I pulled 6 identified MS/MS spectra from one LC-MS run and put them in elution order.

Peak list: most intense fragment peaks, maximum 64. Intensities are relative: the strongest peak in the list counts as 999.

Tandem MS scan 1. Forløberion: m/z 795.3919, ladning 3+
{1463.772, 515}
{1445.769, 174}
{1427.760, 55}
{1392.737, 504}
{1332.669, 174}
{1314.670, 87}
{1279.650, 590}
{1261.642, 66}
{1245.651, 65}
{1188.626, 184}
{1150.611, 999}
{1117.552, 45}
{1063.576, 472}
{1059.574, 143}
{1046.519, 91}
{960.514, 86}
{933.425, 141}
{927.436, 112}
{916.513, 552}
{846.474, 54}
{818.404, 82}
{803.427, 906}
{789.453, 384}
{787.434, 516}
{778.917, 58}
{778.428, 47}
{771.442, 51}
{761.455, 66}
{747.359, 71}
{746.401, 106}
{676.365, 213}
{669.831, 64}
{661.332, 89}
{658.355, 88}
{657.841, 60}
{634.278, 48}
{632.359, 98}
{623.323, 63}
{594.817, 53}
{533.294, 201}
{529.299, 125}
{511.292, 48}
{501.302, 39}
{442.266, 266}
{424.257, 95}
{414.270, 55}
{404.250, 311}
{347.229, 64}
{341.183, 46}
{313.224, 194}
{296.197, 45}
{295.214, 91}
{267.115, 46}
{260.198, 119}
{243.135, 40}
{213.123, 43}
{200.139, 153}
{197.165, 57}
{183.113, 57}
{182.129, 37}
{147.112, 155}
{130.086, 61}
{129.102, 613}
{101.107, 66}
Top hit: YMTDRFLPDKAIDALDEAGSR - 0.90
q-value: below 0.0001; From protein: ATPase AAA-2 domain protein (Celly_2413, F0RHG4); Precursor neutral mass: 2383.154 Da; Stretches of unproven order: Y1-L7, P8-D9, D16-R21
Ion assignments:
{1463.772, 515} [?]
{1445.769, 174} [?]
{1427.760, 55} [?]
{1392.737, 504} [?]
{1332.669, 174} [?]
{1314.670, 87} [?]
{1279.650, 590} [?]
{1261.642, 66} [?]
{1245.651, 65} [y12]
{1188.626, 184} [?]
{1150.611, 999} [?]
{1117.552, 45} [y11]
{1063.576, 472} [?]
{1059.574, 143} [?]
{1046.519, 91} [y10]
{960.514, 86} [?]
{933.425, 141} [y9]
{927.436, 112} [b7]
{916.513, 552} [?]
{846.474, 54} [?]
{818.404, 82} [y8]
{803.427, 906} [?]
{789.453, 384} [?]
{787.434, 516} [?]
{778.917, 58} [?]
{778.428, 47} [?]
{771.442, 51} [?]
{761.455, 66} [?]
{747.359, 71} [y7]
{746.401, 106} [?]
{676.365, 213} [?]
{669.831, 64} [b11^2]
{661.332, 89} [?]
{658.355, 88} [?]
{657.841, 60} [?]
{634.278, 48} [y6]
{632.359, 98} [?]
{623.323, 63} [y12^2]
{594.817, 53} [?]
{533.294, 201} [?]
{529.299, 125} [?]
{511.292, 48} [?]
{501.302, 39} [?]
{442.266, 266} [?]
{424.257, 95} [?]
{414.270, 55} [?]
{404.250, 311} [?]
{347.229, 64} [?]
{341.183, 46} [?]
{313.224, 194} [?]
{296.197, 45} [?]
{295.214, 91} [?]
{267.115, 46} [a2]
{260.198, 119} [?]
{243.135, 40} [?]
{213.123, 43} [?]
{200.139, 153} [?]
{197.165, 57} [?]
{183.113, 57} [?]
{182.129, 37} [?]
{147.112, 155} [?]
{130.086, 61} [?]
{129.102, 613} [?]
{101.107, 66} [imm. K]

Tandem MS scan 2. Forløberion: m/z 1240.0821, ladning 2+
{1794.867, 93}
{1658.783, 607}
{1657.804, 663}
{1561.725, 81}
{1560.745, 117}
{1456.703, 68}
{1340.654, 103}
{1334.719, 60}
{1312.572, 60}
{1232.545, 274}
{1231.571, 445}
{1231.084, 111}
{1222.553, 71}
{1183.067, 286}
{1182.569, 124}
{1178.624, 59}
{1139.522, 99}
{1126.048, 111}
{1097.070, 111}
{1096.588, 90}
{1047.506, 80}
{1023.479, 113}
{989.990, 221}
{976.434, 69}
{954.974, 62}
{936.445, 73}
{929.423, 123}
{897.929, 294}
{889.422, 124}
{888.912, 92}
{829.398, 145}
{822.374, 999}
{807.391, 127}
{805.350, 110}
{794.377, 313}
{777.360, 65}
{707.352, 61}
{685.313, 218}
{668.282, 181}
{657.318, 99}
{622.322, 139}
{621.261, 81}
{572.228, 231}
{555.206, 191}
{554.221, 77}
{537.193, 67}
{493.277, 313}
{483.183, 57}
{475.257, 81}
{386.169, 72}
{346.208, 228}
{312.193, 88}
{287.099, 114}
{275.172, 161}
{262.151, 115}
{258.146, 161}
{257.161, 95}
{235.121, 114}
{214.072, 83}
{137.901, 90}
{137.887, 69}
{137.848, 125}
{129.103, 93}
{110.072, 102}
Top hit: DNGVDAIHPGYGFLSENAEFAQK - 0.99
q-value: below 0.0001; From protein: Pyruvate carboxylase (Celly_0558, F0RAK0); Precursor neutral mass: 2478.150 Da; Stretches of unproven order: N2-G3, G12-L14, N17-A18, Q22-K23
Ion assignments:
{1794.867, 93} [y16]
{1658.783, 607} [?]
{1657.804, 663} [y15]
{1561.725, 81} [?]
{1560.745, 117} [y14]
{1456.703, 68} [b14]
{1340.654, 103} [y12]
{1334.719, 60} [?]
{1312.572, 60} [?]
{1232.545, 274} [?]
{1231.571, 445} [parent-NH3^2]
{1231.084, 111} [parent-H2O^2]
{1222.553, 71} [?]
{1183.067, 286} [y22^2+i]
{1182.569, 124} [y22^2]
{1178.624, 59} [?]
{1139.522, 99} [b11]
{1126.048, 111} [?]
{1097.070, 111} [?]
{1096.588, 90} [?]
{1047.506, 80} [y19^2]
{1023.479, 113} [y9]
{989.990, 221} [y18^2]
{976.434, 69} [b10]
{954.974, 62} [?]
{936.445, 73} [y8]
{929.423, 123} [b18^2]
{897.929, 294} [y16^2]
{889.422, 124} [y16-NH3^2]
{888.912, 92} [y16-H2O^2]
{829.398, 145} [y15^2]
{822.374, 999} [b8]
{807.391, 127} [y7]
{805.350, 110} [b8-NH3]
{794.377, 313} [a8]
{777.360, 65} [?]
{707.352, 61} [?]
{685.313, 218} [b7]
{668.282, 181} [b7-NH3]
{657.318, 99} [a7]
{622.322, 139} [y5]
{621.261, 81} [?]
{572.228, 231} [b6]
{555.206, 191} [b6-NH3]
{554.221, 77} [b6-H2O]
{537.193, 67} [?]
{493.277, 313} [y4]
{483.183, 57} [b5-H2O]
{475.257, 81} [?]
{386.169, 72} [b4]
{346.208, 228} [y3]
{312.193, 88} [?]
{287.099, 114} [b3]
{275.172, 161} [y2]
{262.151, 115} [?]
{258.146, 161} [y2-NH3]
{257.161, 95} [y2-H2O]
{235.121, 114} [int(HP)]
{214.072, 83} [?]
{137.901, 90} [?]
{137.887, 69} [?]
{137.848, 125} [?]
{129.103, 93} [y1-H2O]
{110.072, 102} [imm. H]

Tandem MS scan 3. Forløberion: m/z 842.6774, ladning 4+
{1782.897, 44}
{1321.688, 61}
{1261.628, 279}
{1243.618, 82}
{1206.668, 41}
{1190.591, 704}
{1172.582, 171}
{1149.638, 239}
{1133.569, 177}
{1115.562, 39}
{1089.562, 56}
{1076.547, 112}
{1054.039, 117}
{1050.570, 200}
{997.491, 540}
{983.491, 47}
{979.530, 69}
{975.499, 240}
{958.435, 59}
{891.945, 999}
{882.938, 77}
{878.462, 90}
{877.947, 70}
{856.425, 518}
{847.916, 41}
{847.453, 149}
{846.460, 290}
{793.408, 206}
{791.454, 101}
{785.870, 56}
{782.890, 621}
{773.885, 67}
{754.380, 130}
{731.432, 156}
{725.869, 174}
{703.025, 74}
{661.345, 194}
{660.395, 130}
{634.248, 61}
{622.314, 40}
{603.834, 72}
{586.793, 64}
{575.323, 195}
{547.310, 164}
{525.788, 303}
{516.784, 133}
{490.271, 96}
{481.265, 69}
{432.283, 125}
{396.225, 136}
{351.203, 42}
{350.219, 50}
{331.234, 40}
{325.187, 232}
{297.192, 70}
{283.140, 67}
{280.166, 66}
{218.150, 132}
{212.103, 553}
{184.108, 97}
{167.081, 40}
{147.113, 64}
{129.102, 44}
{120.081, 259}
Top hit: VLHDRGLSTAVGDEGGFAPNLAGGTEDALDTIAK - 0.99
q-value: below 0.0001; From protein: Enolase (eno, F0RF21); Precursor neutral mass: 3366.680 Da; Stretches of unproven order: V1-H3, D4-L7, S8-T9, P19-N20
Ion assignments:
{1782.897, 44} [?]
{1321.688, 61} [b13]
{1261.628, 279} [y13]
{1243.618, 82} [y13-H2O]
{1206.668, 41} [b12]
{1190.591, 704} [y12]
{1172.582, 171} [y12-H2O]
{1149.638, 239} [b11]
{1133.569, 177} [y11]
{1115.562, 39} [y11-H2O]
{1089.562, 56} [b22^2]
{1076.547, 112} [y10]
{1054.039, 117} [b21^2]
{1050.570, 200} [b10]
{997.491, 540} [b20^2]
{983.491, 47} [?]
{979.530, 69} [b9]
{975.499, 240} [y9]
{958.435, 59} [?]
{891.945, 999} [b18^2]
{882.938, 77} [b18-H2O^2]
{878.462, 90} [?]
{877.947, 70} [?]
{856.425, 518} [b17^2]
{847.916, 41} [b17-NH3^2]
{847.453, 149} [?]
{846.460, 290} [y8]
{793.408, 206} [y16^2]
{791.454, 101} [b7]
{785.870, 56} [?]
{782.890, 621} [b16^2]
{773.885, 67} [b16-H2O^2]
{754.380, 130} [b15^2]
{731.432, 156} [y7]
{725.869, 174} [b14^2]
{703.025, 74} [b21^3]
{661.345, 194} [b13^2]
{660.395, 130} [y6]
{634.248, 61} [?]
{622.314, 40} [y13-H2O^2]
{603.834, 72} [b12^2]
{586.793, 64} [y12-H2O^2]
{575.323, 195} [b11^2]
{547.310, 164} [y5]
{525.788, 303} [b10^2]
{516.784, 133} [b10-H2O^2]
{490.271, 96} [b9^2]
{481.265, 69} [b9-H2O^2]
{432.283, 125} [y4]
{396.225, 136} [int(APNL)]
{351.203, 42} [?]
{350.219, 50} [b3]
{331.234, 40} [y3]
{325.187, 232} [int(PNL)]
{297.192, 70} [?]
{283.140, 67} [int(APN)]
{280.166, 66} [?]
{218.150, 132} [y2]
{212.103, 553} [int(PN)]
{184.108, 97} [int(PN-CO)]
{167.081, 40} [?]
{147.113, 64} [y1]
{129.102, 44} [y1-H2O]
{120.081, 259} [imm. F]

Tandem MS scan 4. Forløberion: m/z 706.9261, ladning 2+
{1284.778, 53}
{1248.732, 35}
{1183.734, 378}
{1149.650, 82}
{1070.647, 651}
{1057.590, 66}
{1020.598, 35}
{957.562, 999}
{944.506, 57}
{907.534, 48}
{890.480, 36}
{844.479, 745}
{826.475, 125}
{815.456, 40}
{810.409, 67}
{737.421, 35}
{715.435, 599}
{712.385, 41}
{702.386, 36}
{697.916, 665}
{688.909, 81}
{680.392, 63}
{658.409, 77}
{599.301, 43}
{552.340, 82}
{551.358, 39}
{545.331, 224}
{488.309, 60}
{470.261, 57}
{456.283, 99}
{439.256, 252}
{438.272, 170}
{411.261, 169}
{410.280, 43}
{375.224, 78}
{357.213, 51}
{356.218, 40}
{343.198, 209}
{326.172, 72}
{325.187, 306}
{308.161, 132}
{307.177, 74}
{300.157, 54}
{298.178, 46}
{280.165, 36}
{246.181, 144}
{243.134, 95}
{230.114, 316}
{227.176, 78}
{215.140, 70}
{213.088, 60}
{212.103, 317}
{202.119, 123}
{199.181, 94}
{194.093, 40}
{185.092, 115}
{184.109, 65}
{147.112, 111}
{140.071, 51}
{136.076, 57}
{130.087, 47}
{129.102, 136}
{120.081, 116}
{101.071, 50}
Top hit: QTIIIEGLGLEVK - 0.99
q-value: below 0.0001; From protein: HtrA2 peptidase (Celly_0008, F0REQ1); Precursor neutral mass: 1411.838 Da; Stretches of unproven order: none
Ion assignments:
{1284.778, 53} [y12]
{1248.732, 35} [b12-H2O]
{1183.734, 378} [y11]
{1149.650, 82} [b11-H2O]
{1070.647, 651} [y10]
{1057.590, 66} [?]
{1020.598, 35} [?]
{957.562, 999} [y9]
{944.506, 57} [?]
{907.534, 48} [b9-H2O]
{890.480, 36} [?]
{844.479, 745} [y8]
{826.475, 125} [y8-H2O]
{815.456, 40} [?]
{810.409, 67} [?]
{737.421, 35} [b7-H2O]
{715.435, 599} [y7]
{712.385, 41} [?]
{702.386, 36} [?]
{697.916, 665} [parent-H2O^2]
{688.909, 81} [?]
{680.392, 63} [b6-H2O]
{658.409, 77} [y6]
{599.301, 43} [?]
{552.340, 82} [b5-NH3]
{551.358, 39} [b5-H2O]
{545.331, 224} [y5]
{488.309, 60} [y4]
{470.261, 57} [?]
{456.283, 99} [b4]
{439.256, 252} [b4-NH3]
{438.272, 170} [b4-H2O]
{411.261, 169} [?]
{410.280, 43} [?]
{375.224, 78} [y3]
{357.213, 51} [y3-H2O]
{356.218, 40} [int(IIE)]
{343.198, 209} [b3]
{326.172, 72} [b3-NH3]
{325.187, 306} [b3-H2O]
{308.161, 132} [?]
{307.177, 74} [?]
{300.157, 54} [int(IEG)]
{298.178, 46} [?]
{280.165, 36} [?]
{246.181, 144} [y2]
{243.134, 95} [int(IE)]
{230.114, 316} [b2]
{227.176, 78} [int(II)]
{215.140, 70} [int(TI)]
{213.088, 60} [b2-NH3]
{212.103, 317} [b2-H2O]
{202.119, 123} [a2]
{199.181, 94} [int(II-CO)]
{194.093, 40} [?]
{185.092, 115} [?]
{184.109, 65} [?]
{147.112, 111} [y1]
{140.071, 51} [?]
{136.076, 57} [?]
{130.087, 47} [y1-NH3]
{129.102, 136} [y1-H2O]
{120.081, 116} [?]
{101.071, 50} [a1]

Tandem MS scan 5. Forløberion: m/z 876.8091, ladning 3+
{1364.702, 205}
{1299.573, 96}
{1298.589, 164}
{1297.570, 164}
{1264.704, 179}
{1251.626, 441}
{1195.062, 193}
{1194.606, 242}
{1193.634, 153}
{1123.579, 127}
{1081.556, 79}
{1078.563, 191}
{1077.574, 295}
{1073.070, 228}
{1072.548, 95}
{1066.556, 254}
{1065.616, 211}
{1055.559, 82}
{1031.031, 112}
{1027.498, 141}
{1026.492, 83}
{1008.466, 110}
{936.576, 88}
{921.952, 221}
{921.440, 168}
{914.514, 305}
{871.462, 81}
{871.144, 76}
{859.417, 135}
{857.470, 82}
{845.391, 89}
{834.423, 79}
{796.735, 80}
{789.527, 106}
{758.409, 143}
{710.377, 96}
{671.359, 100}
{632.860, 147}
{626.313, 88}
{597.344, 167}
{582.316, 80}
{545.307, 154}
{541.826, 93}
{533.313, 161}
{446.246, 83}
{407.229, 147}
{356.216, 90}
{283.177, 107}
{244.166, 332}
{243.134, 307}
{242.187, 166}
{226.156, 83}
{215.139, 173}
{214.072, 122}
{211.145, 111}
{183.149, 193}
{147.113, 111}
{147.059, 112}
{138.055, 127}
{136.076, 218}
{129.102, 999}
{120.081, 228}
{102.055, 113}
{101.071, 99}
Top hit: ELLKPIIEEQAIC[+71.0371]YGVTHIYPK - 0.90
From protein: Ribonuclease HII (rnhB, F0RBA4); Precursor neutral mass: 2627.405 Da
Ion assignments:
{1364.702, 205} [y11]
{1299.573, 96} [?]
{1298.589, 164} [?]
{1297.570, 164} [?]
{1264.704, 179} [b11]
{1251.626, 441} [y10]
{1195.062, 193} [?]
{1194.606, 242} [?]
{1193.634, 153} [y20^2]
{1123.579, 127} [?]
{1081.556, 79} [?]
{1078.563, 191} [?]
{1077.574, 295} [y9]
{1073.070, 228} [y18^2]
{1072.548, 95} [?]
{1066.556, 254} [?]
{1065.616, 211} [b9]
{1055.559, 82} [?]
{1031.031, 112} [?]
{1027.498, 141} [?]
{1026.492, 83} [?]
{1008.466, 110} [?]
{936.576, 88} [b8]
{921.952, 221} [?]
{921.440, 168} [?]
{914.514, 305} [y8]
{871.462, 81} [?]
{871.144, 76} [parent-NH3^3]
{859.417, 135} [?]
{857.470, 82} [?]
{845.391, 89} [?]
{834.423, 79} [?]
{796.735, 80} [?]
{789.527, 106} [b7-H2O]
{758.409, 143} [y6]
{710.377, 96} [?]
{671.359, 100} [?]
{632.860, 147} [b11^2]
{626.313, 88} [y10^2]
{597.344, 167} [b10^2]
{582.316, 80} [int(PIIEE)]
{545.307, 154} [?]
{541.826, 93} [?]
{533.313, 161} [b9^2]
{446.246, 83} [?]
{407.229, 147} [y3]
{356.216, 90} [b3]
{283.177, 107} [?]
{244.166, 332} [y2]
{243.134, 307} [b2]
{242.187, 166} [int(LK)]
{226.156, 83} [y2-H2O]
{215.139, 173} [a2]
{214.072, 122} [?]
{211.145, 111} [int(PI)]
{183.149, 193} [int(PI-CO)]
{147.113, 111} [y1]
{147.059, 112} [?]
{138.055, 127} [?]
{136.076, 218} [imm. Y]
{129.102, 999} [y1-H2O]
{120.081, 228} [?]
{102.055, 113} [a1]
{101.071, 99} [imm. Q]

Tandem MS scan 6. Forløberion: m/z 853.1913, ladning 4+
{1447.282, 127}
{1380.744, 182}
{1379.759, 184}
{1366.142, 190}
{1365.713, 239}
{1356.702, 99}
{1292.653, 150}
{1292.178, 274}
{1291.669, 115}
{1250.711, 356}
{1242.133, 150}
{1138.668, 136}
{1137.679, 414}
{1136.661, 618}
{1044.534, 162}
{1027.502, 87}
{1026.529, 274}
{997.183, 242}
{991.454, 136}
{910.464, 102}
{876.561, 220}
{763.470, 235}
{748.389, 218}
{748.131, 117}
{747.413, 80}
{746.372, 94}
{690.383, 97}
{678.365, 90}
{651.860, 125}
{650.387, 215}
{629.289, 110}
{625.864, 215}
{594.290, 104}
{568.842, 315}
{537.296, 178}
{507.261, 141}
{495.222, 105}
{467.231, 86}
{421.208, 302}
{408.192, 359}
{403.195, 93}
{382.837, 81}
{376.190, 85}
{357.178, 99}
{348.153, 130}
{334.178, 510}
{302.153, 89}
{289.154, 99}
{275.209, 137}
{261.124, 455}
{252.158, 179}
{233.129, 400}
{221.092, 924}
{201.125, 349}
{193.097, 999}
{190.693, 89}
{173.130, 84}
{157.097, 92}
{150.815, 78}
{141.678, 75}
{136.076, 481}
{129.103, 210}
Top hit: GYLSPYFVTDSEKMVAELENPYILLFDKK - 0.99
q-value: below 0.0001; From protein: Chaperonin GroEL (groEL, F0RCC5); Precursor neutral mass: 3408.736 Da; Stretches of unproven order: G1-Y2, P5-Y6, T9-L18, P21-Y22, F26-D27
Ion assignments:
{1447.282, 127} [?]
{1380.744, 182} [?]
{1379.759, 184} [y11]
{1366.142, 190} [?]
{1365.713, 239} [?]
{1356.702, 99} [y23-NH3^2]
{1292.653, 150} [?]
{1292.178, 274} [y22^2+i]
{1291.669, 115} [y22^2]
{1250.711, 356} [y10]
{1242.133, 150} [y21^2]
{1138.668, 136} [?]
{1137.679, 414} [?]
{1136.661, 618} [y9]
{1044.534, 162} [?]
{1027.502, 87} [?]
{1026.529, 274} [?]
{997.183, 242} [y25^3]
{991.454, 136} [?]
{910.464, 102} [y23^3]
{876.561, 220} [y7]
{763.470, 235} [y6]
{748.389, 218} [?]
{748.131, 117} [?]
{747.413, 80} [?]
{746.372, 94} [?]
{690.383, 97} [y11^2]
{678.365, 90} [?]
{651.860, 125} [?]
{650.387, 215} [y5]
{629.289, 110} [?]
{625.864, 215} [y10^2]
{594.290, 104} [?]
{568.842, 315} [y9^2]
{537.296, 178} [y4]
{507.261, 141} [int(PYFV)]
{495.222, 105} [int(SPYF)]
{467.231, 86} [?]
{421.208, 302} [b4]
{408.192, 359} [int(PYF)]
{403.195, 93} [b4-H2O]
{382.837, 81} [?]
{376.190, 85} [int(LFD)]
{357.178, 99} [int(LEN)]
{348.153, 130} [int(SPY)]
{334.178, 510} [b3]
{302.153, 89} [int(MVA)]
{289.154, 99} [?]
{275.209, 137} [y2]
{261.124, 455} [int(PY)]
{252.158, 179} [?]
{233.129, 400} [int(PY-CO)]
{221.092, 924} [b2]
{201.125, 349} [int(LS)]
{193.097, 999} [a2]
{190.693, 89} [?]
{173.130, 84} [int(LS-CO)]
{157.097, 92} [?]
{150.815, 78} [?]
{141.678, 75} [?]
{136.076, 481} [imm. Y]
{129.103, 210} [y1-H2O]

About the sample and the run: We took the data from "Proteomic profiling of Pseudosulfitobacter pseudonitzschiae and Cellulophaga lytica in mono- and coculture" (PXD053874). The study's record names Cellulophaga lytica and Pseudosulfitobacter pseudonitzschiae. Conditions of this sample: material: cells from agar colonies; medium: RMAR agar (1.2% agar). The proteins were cleaved with trypsin. The fragmentation method was HCD, and the measurements were made on Orbitrap Exploris 480.